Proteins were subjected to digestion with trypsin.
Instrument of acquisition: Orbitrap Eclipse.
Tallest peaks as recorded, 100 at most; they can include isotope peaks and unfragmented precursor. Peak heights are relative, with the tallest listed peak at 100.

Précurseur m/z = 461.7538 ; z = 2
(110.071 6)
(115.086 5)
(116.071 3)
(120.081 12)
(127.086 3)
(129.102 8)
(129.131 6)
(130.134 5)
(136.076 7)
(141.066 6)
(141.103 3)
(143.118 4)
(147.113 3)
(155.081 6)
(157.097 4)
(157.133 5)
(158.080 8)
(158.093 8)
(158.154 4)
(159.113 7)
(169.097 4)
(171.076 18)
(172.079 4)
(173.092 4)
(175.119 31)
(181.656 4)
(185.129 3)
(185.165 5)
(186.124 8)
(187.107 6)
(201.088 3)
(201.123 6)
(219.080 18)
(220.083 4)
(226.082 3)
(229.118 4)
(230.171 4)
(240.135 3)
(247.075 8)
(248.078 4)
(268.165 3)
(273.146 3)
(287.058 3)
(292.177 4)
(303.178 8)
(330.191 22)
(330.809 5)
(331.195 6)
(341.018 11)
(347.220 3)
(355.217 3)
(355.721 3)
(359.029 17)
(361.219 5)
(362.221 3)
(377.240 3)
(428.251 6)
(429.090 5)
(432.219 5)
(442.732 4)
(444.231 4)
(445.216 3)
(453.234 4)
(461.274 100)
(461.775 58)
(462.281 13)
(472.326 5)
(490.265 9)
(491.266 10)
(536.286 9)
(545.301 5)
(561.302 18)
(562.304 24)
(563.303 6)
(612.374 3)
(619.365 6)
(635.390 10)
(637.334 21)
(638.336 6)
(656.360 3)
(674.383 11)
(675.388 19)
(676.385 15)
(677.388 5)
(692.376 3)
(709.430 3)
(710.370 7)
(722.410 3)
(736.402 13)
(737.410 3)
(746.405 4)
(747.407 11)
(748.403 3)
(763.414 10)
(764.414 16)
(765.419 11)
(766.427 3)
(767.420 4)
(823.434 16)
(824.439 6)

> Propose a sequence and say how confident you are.
VSVTFVDR - confident

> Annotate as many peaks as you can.
175.119 [y1 +R] | 536.286 [y4 +FVD] | 637.334 [y5 +T] | 736.402 [y6 +V] | 823.434 [y7 +S] | 187.107 [b2 +VS] | 158.093 [y1-NH3] | 169.097 [b2-H2O] | 268.165 [b3-H2O] | 159.113 [a2] | 120.081 [imm(F)] | 638.336 [y5 iso1] | 737.410 [y6 iso1] | 824.439 [y7 iso1]
Probable co-eluting peptide: DMLAEVSR, 2+, precursor 460.73. Ions: 247.075 [b2] | 361.219 [y3] | 490.265 [y4] | 561.302 [y5] | 674.383 [y6]